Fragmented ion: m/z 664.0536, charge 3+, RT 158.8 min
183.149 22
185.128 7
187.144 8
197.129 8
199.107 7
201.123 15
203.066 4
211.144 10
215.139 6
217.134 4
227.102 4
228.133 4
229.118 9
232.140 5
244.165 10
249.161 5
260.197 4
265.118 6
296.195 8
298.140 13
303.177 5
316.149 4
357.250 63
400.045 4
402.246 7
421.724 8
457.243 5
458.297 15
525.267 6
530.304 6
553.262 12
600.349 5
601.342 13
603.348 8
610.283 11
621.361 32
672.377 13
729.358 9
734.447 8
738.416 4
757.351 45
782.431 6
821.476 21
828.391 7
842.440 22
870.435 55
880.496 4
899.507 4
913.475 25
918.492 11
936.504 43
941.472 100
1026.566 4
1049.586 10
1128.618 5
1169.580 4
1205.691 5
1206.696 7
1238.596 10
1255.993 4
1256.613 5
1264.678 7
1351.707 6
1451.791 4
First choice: ITVLLVSHDLNLAAQVAGR (90%)
Chemical formula: C88H152N26O26; Monoisotopic mass: 1989.1371 Da; Precursor mass error: +0.9 ppm; Intensity explained: 15%; Cleavages seen: 12 of 18; Organism: Chlorobaculum tepidum; Measured neutral mass: 1989.139 Da
Fragment matches: a2 at 187.144, b2-H2O at 197.129, b2 at 215.139, y2 at 232.140, b3-H2O at 296.195, y3 at 303.177, y4 at 402.246, y5 at 530.304, y6 at 601.342, b11++ at 603.348, y7 at 672.377, y15++ at 782.431, y9 at 899.507, b11 at 1205.691, b11 iso1 at 1206.696, y12 at 1264.678, y13 at 1351.707

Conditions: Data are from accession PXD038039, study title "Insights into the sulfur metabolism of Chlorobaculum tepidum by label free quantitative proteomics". The sample material stems from Chlorobaculum tepidum TLS. Sample details: material: whole cell lysate; time: 20 hours post incubation. The protease used was trypsin. The peptide ions were fragmented by HCD.